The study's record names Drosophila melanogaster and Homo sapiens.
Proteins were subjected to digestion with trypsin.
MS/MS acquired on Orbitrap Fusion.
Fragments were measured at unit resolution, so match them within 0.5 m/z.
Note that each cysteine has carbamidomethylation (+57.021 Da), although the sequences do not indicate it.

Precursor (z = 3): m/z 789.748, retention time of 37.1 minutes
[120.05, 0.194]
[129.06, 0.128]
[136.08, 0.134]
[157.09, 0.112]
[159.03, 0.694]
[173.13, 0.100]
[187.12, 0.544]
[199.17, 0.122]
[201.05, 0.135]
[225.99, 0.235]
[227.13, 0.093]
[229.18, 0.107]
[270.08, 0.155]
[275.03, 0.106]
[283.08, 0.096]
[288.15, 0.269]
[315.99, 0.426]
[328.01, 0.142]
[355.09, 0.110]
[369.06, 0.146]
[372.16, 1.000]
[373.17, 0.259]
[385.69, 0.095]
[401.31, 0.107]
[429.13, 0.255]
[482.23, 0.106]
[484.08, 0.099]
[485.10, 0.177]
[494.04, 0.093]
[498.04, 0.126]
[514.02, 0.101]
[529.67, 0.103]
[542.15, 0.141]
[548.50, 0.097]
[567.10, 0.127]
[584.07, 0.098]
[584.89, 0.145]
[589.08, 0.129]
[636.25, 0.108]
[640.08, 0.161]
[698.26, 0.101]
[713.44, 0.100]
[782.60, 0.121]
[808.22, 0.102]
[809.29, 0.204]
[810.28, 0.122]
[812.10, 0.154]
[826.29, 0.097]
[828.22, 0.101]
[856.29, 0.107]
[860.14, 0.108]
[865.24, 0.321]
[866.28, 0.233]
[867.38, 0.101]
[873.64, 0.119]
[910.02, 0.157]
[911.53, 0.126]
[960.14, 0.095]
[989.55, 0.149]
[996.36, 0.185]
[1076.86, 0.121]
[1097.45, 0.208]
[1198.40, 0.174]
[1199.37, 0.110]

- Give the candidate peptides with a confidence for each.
  SVEILSSLVLQTTMGCYLPQK, 99%

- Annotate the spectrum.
  275.03 is y2+; 372.16 is y3+; 485.10 is y4+; 808.22 is y6+; 865.24 is y7+; 996.36 is y8+; 1097.45 is y9+; 1198.40 is y10+; 826.29 is y14++; 187.12 is b2+; 315.99 is b3+; 429.13 is b4+; 542.15 is b5+; 636.25 is b12++; 355.09 is y3-NH3+; 698.26 is b7-H2O+; 989.55 is b18-H2O++; 159.03 is a2+; 136.08 is Imm-Y; 373.17 is y3+ isotope; 1199.37 is y10+ isotope